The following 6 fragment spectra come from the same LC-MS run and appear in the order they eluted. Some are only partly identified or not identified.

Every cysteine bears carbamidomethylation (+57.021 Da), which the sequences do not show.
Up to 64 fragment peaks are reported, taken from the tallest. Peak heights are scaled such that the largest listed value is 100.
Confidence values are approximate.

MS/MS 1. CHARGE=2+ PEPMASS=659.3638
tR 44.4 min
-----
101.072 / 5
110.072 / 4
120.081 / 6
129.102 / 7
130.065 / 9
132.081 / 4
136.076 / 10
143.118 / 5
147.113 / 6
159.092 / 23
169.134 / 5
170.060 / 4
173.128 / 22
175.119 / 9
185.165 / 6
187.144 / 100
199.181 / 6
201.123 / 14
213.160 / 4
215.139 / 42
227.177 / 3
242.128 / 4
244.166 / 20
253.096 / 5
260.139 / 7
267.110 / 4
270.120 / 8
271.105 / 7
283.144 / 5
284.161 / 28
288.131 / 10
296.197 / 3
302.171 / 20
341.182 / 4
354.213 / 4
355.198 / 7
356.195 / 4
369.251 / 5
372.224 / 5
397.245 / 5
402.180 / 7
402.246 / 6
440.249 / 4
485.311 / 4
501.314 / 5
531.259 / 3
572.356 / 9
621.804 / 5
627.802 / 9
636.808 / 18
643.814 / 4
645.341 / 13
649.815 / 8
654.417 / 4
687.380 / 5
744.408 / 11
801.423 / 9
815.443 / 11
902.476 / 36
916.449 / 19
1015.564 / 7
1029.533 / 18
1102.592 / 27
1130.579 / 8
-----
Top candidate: TLSISAVCLQPK as its M+1 isotope [near certain, 99%]
Intensity explained: 57%
Explained peaks: 147.11 [y(1)], 244.17 [y(2)], 372.22 [y(3)], 485.31 [y(4)], 645.34 [y(5)], 744.41 [y(6)], 815.44 [y(7)], 902.48 [y(8)], 1015.56 [y(9)], 1102.59 [y(10)], 215.14 [b(2)], 302.17 [b(3)], 129.10 [y(1)-H2O], 354.21 [y(3)-H2O], 355.20 [y(3)-NH3], 284.16 [b(3)-H2O], 397.25 [b(4)-H2O], 187.14 [a(2)], 173.13 [internal LS-CO], 201.12 [internal LS], 402.18 [internal CLQ], 101.07 [imm(Q)]

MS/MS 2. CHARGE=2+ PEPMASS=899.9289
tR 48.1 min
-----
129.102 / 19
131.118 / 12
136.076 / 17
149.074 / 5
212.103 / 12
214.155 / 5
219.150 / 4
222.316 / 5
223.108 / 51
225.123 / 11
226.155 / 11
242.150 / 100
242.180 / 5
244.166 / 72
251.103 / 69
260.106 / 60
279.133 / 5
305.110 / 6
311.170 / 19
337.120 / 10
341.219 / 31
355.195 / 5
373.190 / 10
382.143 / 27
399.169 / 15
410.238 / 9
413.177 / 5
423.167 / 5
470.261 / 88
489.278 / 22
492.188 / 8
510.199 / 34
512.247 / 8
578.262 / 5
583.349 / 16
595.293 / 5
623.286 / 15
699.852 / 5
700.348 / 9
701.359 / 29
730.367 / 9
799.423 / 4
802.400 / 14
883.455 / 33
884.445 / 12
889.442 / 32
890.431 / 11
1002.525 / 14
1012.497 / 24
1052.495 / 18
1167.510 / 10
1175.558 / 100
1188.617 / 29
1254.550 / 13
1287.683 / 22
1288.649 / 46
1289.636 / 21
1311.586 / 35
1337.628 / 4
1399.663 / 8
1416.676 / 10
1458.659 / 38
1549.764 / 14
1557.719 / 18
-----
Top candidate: SYMQIYEGNELPEPK as its M+1 isotope [very likely, 90%]
Intensity explained: 61%
Explained peaks: 244.17 [y(2)], 470.26 [y(4)], 583.35 [y(5)], 883.46 [y(8)], 1012.50 [y(9)], 1175.56 [y(10)], 1288.65 [y(11)], 251.10 [b(2)], 382.14 [b(3)], 510.20 [b(4)], 623.29 [b(5)], 129.10 [y(1)-H2O], 226.16 [y(2)-H2O], 355.20 [y(3)-H2O], 1399.66 [y(12)-NH3], 699.85 [y(12)-H2O^2+], 700.35 [y(12)-NH3^2+], 492.19 [b(4)-H2O], 223.11 [a(2)], 595.29 [a(5)], 214.16 [internal QI-CO], 242.15 [internal QI], 260.11 [internal MQ], 373.19 [internal MQI], 423.17 [internal YMQ], 136.08 [imm(Y)]

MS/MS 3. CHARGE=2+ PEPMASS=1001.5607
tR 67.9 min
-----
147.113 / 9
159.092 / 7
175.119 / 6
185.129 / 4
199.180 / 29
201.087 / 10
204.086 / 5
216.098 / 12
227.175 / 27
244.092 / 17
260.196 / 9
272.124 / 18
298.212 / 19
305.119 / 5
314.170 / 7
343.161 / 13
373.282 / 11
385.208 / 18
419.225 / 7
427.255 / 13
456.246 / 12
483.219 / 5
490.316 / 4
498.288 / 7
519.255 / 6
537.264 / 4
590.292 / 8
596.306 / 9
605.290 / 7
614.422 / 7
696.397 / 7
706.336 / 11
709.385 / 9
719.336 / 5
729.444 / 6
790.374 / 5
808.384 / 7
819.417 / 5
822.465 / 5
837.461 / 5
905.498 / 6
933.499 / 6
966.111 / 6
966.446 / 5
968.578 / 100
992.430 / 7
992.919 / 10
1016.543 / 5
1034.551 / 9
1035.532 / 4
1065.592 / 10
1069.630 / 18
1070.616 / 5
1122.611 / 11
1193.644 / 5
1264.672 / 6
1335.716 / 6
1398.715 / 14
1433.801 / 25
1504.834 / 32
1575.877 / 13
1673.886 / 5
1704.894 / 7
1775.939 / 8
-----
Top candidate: IIAEAAN(-nh3)GPLTPAADQILLK [likely, 70%]
Explained peaks: 147.11 [y(1)], 260.20 [y(2)], 373.28 [y(3)], 614.42 [y(5)], 729.44 [y(6)], 968.58 [y(9)], 1069.63 [y(10)], 1433.80 [y(14)], 1504.83 [y(15)], 1575.88 [y(16)], 1704.89 [y(17)], 1775.94 [y(18)], 227.18 [b(2)], 298.21 [b(3)], 427.26 [b(4)], 498.29 [b(5)], 933.50 [b(10)], 1034.55 [b(11)], 706.34 [b(8)-NH3], 1016.54 [b(11)-H2O], 199.18 [a(2)], 185.13 [internal IA], 201.09 [internal AE], 216.10 [internal DQ-CO], 244.09 [internal DQ], 272.12 [internal AEA], 314.17 [internal IAE], 343.16 [internal AEAA], 385.21 [internal IAEA], 483.22 [internal PAADQ], 596.31 [internal PAADQI]

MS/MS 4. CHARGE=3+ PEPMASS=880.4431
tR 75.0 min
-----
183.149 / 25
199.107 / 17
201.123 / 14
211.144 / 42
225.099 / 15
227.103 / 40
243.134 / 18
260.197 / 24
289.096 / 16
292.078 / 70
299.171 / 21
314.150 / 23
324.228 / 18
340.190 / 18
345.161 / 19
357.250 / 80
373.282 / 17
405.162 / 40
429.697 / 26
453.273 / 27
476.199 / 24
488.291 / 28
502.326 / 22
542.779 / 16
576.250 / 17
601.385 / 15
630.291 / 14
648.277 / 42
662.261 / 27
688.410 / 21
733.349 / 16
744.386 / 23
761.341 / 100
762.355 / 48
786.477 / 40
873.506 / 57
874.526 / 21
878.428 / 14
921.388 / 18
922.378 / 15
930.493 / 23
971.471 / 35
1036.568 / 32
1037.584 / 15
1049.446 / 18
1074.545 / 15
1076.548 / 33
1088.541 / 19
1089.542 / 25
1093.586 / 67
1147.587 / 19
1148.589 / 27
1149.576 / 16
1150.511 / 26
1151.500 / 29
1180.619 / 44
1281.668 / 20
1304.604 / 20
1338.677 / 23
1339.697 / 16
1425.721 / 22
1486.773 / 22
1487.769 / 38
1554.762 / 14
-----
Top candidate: MCLAADVPLIESGTSGYSGQVELIK as its M+1 isotope [near certain, 99%]
Intensity explained: 43%
Explained peaks: 260.20 [y(2)], 373.28 [y(3)], 502.33 [y(4)], 601.39 [y(5)], 786.48 [y(7)], 873.51 [y(8)], 1036.57 [y(9)], 1093.59 [y(10)], 1180.62 [y(11)], 1281.67 [y(12)], 1338.68 [y(13)], 1425.72 [y(14)], 1554.76 [y(15)], 292.08 [b(2)], 405.16 [b(3)], 476.20 [b(4)], 662.26 [b(6)], 971.47 [b(9)], 930.49 [y(18)-H2O^2+], 183.15 [internal PL-CO], 211.14 [internal PL], 243.13 [internal IE], 324.23 [internal PLI], 345.16 [internal CLA], 453.27 [internal PLIE]

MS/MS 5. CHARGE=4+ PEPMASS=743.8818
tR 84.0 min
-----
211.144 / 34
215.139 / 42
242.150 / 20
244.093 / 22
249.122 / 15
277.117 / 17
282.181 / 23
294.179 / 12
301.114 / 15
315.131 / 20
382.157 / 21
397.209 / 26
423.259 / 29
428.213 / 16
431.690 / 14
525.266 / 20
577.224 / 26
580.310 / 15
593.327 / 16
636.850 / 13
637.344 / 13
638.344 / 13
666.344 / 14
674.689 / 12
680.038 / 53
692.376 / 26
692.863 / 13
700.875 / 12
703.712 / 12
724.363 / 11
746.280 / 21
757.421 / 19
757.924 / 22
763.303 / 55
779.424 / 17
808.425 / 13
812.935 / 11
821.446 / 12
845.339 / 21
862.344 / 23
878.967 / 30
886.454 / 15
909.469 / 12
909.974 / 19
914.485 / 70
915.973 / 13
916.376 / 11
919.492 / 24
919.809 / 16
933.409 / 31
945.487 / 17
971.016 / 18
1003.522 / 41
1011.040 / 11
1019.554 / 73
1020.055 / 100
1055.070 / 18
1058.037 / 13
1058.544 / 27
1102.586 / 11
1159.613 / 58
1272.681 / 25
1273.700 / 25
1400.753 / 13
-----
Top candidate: FEGNEWVAPIADQLQLGVSHLQDYLK as its M+2 isotope [near certain, 99%]
Intensity explained: 74%
Explained peaks: 423.26 [y(3)], 666.34 [y(5)], 779.42 [y(6)], 1003.52 [y(8)], 1102.59 [y(9)], 1159.61 [y(10)], 580.31 [y(10)^2+], 1272.68 [y(11)], 636.85 [y(11)^2+], 1400.75 [y(12)], 700.88 [y(12)^2+], 757.42 [y(13)^2+], 821.45 [y(14)^2+], 878.97 [y(15)^2+], 914.49 [y(16)^2+], 971.02 [y(17)^2+], 1019.55 [y(18)^2+], 680.04 [y(18)^3+], 1055.07 [y(19)^2+], 703.71 [y(19)^3+], 277.12 [b(2)], 577.22 [b(5)], 763.30 [b(6)], 933.41 [b(8)], 692.38 [y(12)-NH3^2+], 812.94 [y(14)-NH3^2+], 1011.04 [y(18)-NH3^2+], 746.28 [b(6)-NH3], 845.34 [b(7)-NH3], 916.38 [b(8)-NH3], 249.12 [a(2)], 211.14 [internal PI], 242.15 [internal QL], 244.09 [internal NE], 282.18 [internal API], 301.11 [internal EGN], 315.13 [internal ADQ], 397.21 [internal PIAD], 428.21 [internal IADQ], 525.27 [internal PIADQ], 757.92 [y(13)^2+ isotope], 1020.06 [y(18)^2+ isotope]

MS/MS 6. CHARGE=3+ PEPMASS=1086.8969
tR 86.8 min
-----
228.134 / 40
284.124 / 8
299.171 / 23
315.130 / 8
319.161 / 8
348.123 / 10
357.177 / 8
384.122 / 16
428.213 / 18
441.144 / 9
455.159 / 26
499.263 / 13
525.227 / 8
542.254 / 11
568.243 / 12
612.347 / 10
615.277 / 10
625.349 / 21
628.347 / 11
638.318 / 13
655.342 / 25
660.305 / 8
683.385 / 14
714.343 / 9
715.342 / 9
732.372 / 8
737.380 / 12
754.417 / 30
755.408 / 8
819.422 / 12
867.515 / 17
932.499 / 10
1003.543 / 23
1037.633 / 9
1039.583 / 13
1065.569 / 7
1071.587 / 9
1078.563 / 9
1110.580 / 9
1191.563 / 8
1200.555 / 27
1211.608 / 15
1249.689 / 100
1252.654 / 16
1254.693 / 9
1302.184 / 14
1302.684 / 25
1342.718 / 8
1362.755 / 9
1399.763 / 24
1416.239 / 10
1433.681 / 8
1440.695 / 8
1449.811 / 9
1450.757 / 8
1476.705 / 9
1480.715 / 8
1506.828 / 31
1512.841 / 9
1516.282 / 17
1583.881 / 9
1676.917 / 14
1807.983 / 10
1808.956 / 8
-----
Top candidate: NIAENLVEDGATLQ(-nh3)MGIGSIPDAVLAALTNHK [likely, 65%]
Explained peaks: 499.26 [y(4)], 612.35 [y(5)], 683.39 [y(6)], 867.52 [y(8)], 1249.69 [y(12)], 625.35 [y(12)^2+], 1449.81 [y(14)], 1506.83 [y(15)], 1676.92 [y(17)], 1807.98 [y(18)], 1302.68 [y(26)^2+], 1416.24 [y(28)^2+], 1516.28 [y(30)^2+], 228.13 [b(2)], 299.17 [b(3)], 428.21 [b(4)], 542.25 [b(5)], 655.34 [b(6)], 754.42 [b(7)], 525.23 [b(5)-NH3], 638.32 [b(6)-NH3], 737.38 [b(7)-NH3], 1433.68 [b(14)-H2O], 284.12 [internal PDA], 315.13 [internal AEN], 357.18 [internal ENL]

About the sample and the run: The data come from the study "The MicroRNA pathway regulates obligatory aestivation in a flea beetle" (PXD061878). organism=Psylliodes chrysocephalus. The study asks whether the microRNA pathway regulates obligatory summer dormancy (aestivation) in the cabbage stem flea beetle. Female adults fed dsRNA against Dicer-1 and Drosha, or control dsRNA against GFP, were sampled before aestivation (5 days) and during aestivation (15 days), with controls also at 30 days. Whole-body proteomes were compared by label-free quantification. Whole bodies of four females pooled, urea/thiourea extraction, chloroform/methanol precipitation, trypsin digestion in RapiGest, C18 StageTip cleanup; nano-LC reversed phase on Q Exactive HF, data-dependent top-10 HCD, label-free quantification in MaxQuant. The protease used was trypsin. Frag. method: HCD.